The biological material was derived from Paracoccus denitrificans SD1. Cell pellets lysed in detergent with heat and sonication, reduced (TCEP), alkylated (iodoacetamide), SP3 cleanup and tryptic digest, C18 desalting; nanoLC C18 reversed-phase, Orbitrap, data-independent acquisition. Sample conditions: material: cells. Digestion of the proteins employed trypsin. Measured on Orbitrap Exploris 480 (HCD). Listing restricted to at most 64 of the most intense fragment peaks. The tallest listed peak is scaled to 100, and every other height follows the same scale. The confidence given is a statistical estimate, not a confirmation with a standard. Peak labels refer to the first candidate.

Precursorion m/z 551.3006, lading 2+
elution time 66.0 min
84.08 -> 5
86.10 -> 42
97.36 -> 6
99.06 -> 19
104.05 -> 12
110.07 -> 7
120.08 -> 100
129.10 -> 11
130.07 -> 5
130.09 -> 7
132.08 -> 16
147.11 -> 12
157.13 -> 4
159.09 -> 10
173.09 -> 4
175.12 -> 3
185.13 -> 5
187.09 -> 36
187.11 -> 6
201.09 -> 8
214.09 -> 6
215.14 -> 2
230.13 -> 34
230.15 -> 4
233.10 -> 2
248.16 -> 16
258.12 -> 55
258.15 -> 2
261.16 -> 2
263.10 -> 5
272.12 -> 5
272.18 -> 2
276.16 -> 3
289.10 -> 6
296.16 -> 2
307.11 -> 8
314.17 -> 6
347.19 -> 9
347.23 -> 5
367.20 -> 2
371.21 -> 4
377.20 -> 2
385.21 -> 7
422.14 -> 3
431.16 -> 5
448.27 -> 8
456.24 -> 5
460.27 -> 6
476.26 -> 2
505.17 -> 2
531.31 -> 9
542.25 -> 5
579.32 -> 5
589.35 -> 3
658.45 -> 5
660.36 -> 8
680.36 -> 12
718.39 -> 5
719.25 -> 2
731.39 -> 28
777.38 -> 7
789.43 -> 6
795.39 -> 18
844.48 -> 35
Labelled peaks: 84.08 K-17 immonium, 86.10 L/I immonium, 129.10 y1-18, 130.09 y1-17, 147.11 y1, 159.09 W immonium, 230.13 a2, 258.12 b2, 258.15 y2-18, 272.12 internal AEA, 276.16 y2, 296.16 internal LAE-18, 314.17 internal LAE, 347.19 y3, 371.21 b3, 385.21 internal LAEA, 460.27 y4, 531.31 y5, 660.36 y6, 731.39 y7, 844.48 y8
Shortlist:
#1 AWLAEALAEK: confident
Precursor error: +0.0 ppm
Bonds covered: 8 of 9
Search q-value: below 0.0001
Taxon: Paracoccus denitrificans
Precursor neutral mass: 1100.587 Da
Residues whose order the peaks leave open: A1-W2